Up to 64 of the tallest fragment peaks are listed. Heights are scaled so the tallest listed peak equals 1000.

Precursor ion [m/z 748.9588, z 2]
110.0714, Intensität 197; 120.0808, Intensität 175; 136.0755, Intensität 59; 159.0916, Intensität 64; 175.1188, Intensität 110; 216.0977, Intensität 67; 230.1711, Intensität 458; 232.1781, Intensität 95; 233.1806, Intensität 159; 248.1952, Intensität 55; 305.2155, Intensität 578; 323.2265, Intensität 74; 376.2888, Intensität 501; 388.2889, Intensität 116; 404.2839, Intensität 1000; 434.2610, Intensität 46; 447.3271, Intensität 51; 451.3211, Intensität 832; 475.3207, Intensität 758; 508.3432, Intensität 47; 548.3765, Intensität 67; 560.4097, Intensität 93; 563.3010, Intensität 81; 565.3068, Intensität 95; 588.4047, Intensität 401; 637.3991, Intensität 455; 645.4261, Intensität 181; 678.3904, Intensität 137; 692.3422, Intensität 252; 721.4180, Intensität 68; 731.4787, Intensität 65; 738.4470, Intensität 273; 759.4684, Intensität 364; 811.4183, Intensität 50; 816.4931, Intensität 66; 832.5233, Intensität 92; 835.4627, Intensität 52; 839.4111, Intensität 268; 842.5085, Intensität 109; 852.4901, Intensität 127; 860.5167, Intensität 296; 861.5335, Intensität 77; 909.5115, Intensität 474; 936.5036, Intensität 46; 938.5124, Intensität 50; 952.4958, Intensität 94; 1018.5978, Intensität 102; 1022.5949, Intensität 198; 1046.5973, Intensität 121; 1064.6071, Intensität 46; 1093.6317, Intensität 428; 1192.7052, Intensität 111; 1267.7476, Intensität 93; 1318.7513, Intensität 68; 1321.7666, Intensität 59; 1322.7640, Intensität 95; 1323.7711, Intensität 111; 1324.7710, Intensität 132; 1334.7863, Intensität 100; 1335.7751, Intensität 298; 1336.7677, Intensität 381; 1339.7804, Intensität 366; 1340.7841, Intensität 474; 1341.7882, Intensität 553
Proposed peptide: [TMTpro]-VALGNTWK[TMTpro]
Est. probability: 99%
Chemical formula: C57[13C]14H115N13[15N]4O17
Mass error: +1.5 ppm
Backbone bonds with an ion: 7 of 7
Protein match: Structural maintenance of chromosomes protein 2 (SMC2, O95347)
Residues: 1072-1079
Taxon: Homo sapiens
Residues whose order the peaks leave open: none
Peak labels:
* 159.09 = W immonium
* 216.10 = int NT
* 305.22 = whole tag
* 376.29 = a1+
* 404.28 = b1+
* 447.33 = a2+
* 451.32 = y1+
* 475.32 = b2+
* 560.41 = a3+
* 588.40 = b3+
* 637.40 = y2+
* 645.43 = b4+
* 721.42 = y3-NH3+
* 731.48 = a5+
* 738.45 = y3+
* 759.47 = b5+
* 832.52 = a6+
* 835.46 = y4-NH3+
* 842.51 = b6-H2O+
* 852.49 = y4+
* 860.52 = b6+
* 909.51 = y5+
* 1018.60 = a7+
* 1022.59 = y6+
* 1046.60 = b7+
* 1093.63 = y7+

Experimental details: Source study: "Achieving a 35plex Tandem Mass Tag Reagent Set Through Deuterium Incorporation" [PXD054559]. Sample organism: Homo sapiens. Conditions of this sample: material: cells. Protein digestion was performed with trypsin. Fragmentation method: HCD.